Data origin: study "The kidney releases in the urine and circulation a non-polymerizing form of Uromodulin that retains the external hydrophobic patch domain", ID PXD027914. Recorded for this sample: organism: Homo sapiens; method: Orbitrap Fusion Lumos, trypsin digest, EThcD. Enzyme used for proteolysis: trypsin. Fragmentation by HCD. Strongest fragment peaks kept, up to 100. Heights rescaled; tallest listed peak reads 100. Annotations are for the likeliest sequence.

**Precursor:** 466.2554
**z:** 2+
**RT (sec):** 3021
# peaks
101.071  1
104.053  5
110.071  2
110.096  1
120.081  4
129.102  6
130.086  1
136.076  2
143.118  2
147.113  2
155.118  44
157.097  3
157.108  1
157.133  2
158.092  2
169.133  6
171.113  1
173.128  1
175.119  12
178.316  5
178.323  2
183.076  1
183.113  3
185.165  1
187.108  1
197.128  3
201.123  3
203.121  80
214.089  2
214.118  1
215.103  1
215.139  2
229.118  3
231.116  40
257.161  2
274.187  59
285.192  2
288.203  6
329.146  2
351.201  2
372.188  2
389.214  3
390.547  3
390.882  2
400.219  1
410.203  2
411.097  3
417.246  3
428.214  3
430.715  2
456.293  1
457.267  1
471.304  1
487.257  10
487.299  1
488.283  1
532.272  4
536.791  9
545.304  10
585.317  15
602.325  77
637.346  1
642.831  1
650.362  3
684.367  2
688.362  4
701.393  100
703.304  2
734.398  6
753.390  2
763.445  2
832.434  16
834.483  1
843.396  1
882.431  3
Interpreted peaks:
| m/z | ion |
|---|---|
| 104.053 | imm. M |
| 129.102 | VG-CO internal |
| 157.097 | VG internal |
| 157.108 | y1-H2O |
| 158.092 | y1-NH3 |
| 175.119 | y1 |
| 187.108 | VD-CO internal |
| 203.121 | a2 |
| 214.118 | VGG internal |
| 215.103 | VD internal |
| 231.116 | b2 |
| 257.161 | y2-NH3 |
| 274.187 | y2 |
| 329.146 | GGVD internal |
| 351.201 | y7++ |
| 372.188 | y3-NH3 |
| 389.214 | y3 |
| 488.283 | y4 |
| 545.304 | y5 |
| 602.325 | y6 |
| 684.367 | y7-NH3 |
| 701.393 | y7 |
| 832.434 | y8 |
Possible peptides:
1. VMVGGVDVR | 0.99
Modifications: none | Calculated mass: 930.4957 Da | Cleavages seen: 8 of 8 | Neutral mass: 930.496 Da | Stretches of unproven order: none